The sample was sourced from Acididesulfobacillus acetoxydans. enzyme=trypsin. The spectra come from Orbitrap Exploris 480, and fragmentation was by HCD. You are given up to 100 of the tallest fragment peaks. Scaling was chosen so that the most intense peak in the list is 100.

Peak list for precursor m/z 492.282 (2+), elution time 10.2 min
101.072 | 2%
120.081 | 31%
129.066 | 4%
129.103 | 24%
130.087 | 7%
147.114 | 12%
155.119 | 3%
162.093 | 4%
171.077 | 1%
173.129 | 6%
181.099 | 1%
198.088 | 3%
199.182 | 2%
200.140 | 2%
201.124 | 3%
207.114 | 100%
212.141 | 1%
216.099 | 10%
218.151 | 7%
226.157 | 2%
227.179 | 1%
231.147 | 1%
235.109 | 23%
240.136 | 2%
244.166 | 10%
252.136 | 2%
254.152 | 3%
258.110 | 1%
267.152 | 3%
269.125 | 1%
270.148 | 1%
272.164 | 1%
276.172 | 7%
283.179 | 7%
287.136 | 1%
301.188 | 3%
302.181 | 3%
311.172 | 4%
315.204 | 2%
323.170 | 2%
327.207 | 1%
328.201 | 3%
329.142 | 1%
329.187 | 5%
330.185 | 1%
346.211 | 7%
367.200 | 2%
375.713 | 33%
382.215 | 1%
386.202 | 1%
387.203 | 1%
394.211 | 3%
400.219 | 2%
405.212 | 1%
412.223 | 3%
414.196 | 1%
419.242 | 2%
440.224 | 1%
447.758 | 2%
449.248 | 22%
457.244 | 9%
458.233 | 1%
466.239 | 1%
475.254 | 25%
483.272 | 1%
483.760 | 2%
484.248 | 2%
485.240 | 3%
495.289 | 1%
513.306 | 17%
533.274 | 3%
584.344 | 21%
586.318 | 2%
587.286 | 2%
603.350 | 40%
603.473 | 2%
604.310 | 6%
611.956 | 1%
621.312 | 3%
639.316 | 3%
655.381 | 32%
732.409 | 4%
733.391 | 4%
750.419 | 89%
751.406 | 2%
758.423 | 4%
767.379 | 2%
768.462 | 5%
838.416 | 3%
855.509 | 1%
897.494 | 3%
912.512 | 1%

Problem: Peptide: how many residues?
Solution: Peptide length = 11 residues.

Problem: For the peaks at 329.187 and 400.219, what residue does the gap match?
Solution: Here the gap is 71.032, a match for alanine (A) with its residue mass of 71.037.

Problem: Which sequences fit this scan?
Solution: AGSLAAPTAPK, 99%

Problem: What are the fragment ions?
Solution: 655.381 (y7), 129.103 (y1-H2O), 584.344 (y6), 513.306 (y5), 147.114 (y1), 244.166 (y2), 216.099 (b3), 130.087 (y1-NH3), 768.462 (y8), 329.187 (b4), 311.172 (b4-H2O), 129.066 (b2), 198.088 (b3-H2O), 301.188 (a4), 367.200 (internal-PTAP), 252.136 (internal-APT-H2O), 240.136 (internal-AAP), 315.204 (y3), 419.242 (y9-H2O 2+), 101.072 (a2), 447.758 (y10-H2O 2+), 400.219 (b5), 226.157 (y2-H2O), 912.512 (y10), 270.148 (internal-APT), 483.272 (parent-H2O 2+), 382.215 (b5-H2O)
Likely co-fragmented peptide: SFFKEQAK/2 at m/z 492.76, with 218.151 (y2), 235.109 (b2), 346.211 (y3), 475.254 (y4), 603.350 (y5), 639.316 (b5), 750.419 (y6), 767.379 (b6), 838.416 (b7)